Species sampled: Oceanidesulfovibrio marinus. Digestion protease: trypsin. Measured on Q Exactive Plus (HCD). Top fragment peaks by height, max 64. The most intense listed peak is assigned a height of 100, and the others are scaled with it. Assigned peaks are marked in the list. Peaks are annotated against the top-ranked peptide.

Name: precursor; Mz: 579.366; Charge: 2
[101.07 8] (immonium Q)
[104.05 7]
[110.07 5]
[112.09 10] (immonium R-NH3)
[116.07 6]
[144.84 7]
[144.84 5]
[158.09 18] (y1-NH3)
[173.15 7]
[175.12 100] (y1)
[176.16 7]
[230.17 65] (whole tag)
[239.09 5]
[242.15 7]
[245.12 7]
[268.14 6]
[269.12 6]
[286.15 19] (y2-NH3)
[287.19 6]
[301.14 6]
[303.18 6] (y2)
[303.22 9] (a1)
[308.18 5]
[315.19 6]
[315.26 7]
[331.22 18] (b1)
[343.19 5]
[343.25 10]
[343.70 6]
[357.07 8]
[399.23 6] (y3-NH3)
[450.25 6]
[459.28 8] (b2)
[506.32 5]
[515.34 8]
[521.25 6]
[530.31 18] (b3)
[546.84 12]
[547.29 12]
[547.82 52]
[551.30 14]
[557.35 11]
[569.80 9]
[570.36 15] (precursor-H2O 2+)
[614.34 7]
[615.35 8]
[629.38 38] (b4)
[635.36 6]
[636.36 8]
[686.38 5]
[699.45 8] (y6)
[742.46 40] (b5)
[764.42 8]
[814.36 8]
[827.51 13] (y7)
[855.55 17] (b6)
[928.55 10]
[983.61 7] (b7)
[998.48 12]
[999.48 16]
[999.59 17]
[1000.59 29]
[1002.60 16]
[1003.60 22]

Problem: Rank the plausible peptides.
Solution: {"(+229.16)-TQAVIIQR": 0.99}